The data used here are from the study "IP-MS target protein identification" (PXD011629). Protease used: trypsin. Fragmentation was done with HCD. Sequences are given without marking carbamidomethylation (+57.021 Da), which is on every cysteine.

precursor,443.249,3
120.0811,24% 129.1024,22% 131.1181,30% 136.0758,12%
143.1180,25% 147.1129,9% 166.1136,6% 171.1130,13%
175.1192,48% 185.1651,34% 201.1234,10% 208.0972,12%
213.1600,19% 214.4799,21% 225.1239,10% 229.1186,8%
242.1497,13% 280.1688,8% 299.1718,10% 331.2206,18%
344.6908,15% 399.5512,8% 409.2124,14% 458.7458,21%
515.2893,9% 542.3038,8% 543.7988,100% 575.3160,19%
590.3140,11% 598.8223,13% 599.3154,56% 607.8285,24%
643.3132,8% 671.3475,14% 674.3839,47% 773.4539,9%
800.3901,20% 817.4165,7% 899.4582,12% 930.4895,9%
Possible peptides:
#1 LQGLVEEVERR (almost certain)
Modifications: none; Chemical formula: C56H98N18O19; Explained intensity: 69%; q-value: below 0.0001; From protein: HAUS augmin-like complex subunit 5 (HAUS5, O94927); Organism: Homo sapiens; Neutral mass: 1326.725 Da
Fragment assignments:
- y9++, 543.80
- y10-NH3++, 599.32
- y1, 175.12
- internal LV-CO, 185.17
- internal GL-CO, 143.12
- y10++, 607.83
- y7++, 458.75
- y6-NH3, 800.39
- internal LV, 213.16
- y2, 331.22
- y5++, 344.69
- y6++, 409.21
- y5-NH3, 671.35
- y10-H2O++, 598.82
- b2, 242.15
- internal GL, 171.11
- y7-NH3, 899.46
- internal VE-CO, 201.12
- b2-NH3, 225.12
- b3, 299.17
- y8++, 515.29
- internal VE, 229.12
- y4-NH3, 542.30
- y4++, 280.17
- y6, 817.42
- y2++, 166.11